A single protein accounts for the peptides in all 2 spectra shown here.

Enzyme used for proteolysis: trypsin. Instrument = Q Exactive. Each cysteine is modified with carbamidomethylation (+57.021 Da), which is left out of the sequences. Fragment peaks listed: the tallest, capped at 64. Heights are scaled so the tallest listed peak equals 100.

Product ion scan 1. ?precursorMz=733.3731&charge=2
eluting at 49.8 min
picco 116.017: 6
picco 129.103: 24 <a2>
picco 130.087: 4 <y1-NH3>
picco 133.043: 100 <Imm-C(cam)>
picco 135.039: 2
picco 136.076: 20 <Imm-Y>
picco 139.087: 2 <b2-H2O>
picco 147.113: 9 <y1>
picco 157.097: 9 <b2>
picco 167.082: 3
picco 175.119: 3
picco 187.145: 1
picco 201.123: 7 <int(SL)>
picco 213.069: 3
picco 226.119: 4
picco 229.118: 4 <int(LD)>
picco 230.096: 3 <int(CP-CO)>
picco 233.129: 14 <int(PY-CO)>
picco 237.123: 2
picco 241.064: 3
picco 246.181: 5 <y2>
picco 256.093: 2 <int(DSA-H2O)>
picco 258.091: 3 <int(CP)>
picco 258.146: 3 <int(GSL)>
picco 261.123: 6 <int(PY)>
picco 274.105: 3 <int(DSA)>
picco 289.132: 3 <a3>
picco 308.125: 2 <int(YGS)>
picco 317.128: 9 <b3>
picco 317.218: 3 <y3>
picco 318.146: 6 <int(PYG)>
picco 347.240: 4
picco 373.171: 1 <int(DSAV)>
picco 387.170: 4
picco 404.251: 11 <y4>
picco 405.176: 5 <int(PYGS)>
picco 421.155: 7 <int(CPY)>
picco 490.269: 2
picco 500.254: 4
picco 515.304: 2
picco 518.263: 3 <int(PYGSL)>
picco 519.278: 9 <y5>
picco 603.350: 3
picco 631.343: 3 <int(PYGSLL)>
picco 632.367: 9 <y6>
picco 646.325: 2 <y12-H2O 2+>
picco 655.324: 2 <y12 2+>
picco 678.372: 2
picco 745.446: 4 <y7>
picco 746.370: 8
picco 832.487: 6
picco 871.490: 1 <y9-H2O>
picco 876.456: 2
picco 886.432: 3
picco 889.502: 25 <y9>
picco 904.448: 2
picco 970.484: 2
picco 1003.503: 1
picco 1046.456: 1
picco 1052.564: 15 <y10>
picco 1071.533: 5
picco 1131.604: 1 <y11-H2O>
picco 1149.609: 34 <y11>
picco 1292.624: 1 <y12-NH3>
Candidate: GVCPYGSLLDSAVK
Conf.: 99%

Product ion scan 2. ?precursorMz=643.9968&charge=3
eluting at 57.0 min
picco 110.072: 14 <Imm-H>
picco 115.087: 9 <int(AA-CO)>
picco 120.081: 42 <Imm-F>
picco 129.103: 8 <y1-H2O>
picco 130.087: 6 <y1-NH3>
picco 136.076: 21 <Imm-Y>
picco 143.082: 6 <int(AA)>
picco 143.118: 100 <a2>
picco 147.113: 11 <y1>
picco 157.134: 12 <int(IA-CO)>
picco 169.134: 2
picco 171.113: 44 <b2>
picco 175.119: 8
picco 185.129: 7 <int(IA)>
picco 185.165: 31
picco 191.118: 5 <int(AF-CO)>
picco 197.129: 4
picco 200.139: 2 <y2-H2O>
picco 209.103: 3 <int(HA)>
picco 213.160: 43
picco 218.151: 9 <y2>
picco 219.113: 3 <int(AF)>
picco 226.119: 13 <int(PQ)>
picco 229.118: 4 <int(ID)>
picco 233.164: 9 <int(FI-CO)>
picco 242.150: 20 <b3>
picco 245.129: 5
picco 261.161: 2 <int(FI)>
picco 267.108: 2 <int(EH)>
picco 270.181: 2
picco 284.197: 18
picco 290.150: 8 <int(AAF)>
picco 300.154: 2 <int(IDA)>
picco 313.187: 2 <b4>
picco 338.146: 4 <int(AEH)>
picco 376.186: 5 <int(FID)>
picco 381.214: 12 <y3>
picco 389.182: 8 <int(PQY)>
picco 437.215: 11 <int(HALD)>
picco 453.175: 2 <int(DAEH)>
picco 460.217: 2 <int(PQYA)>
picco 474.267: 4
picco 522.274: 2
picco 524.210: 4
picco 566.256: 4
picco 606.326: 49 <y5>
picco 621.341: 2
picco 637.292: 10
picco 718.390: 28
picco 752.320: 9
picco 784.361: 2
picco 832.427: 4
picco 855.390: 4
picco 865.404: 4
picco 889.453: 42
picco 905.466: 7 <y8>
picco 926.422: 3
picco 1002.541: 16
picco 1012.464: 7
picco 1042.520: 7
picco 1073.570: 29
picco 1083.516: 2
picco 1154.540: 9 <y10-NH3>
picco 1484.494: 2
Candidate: GIAAFIDAEHALDPQYAK
Conf.: 99%
Likely interfering peptide: VIAIGNPFGLER (2+), giving 175.12 (y1); 213.16 (b2); 284.20 (b3); 474.27 (y4); 621.34 (y5); 718.39 (y6); 889.45 (y8); 1002.54 (y9); 1073.57 (y10)

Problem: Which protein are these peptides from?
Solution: Protein RecA (recA, S6A8D0, Treponema pedis).

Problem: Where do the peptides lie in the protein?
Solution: GIAAFIDAEHALDPQYAK (100-117), GVCPYGSLLDSAVK (280-293).

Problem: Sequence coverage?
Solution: The protein has 408 residues and they cover 32 of them (8%).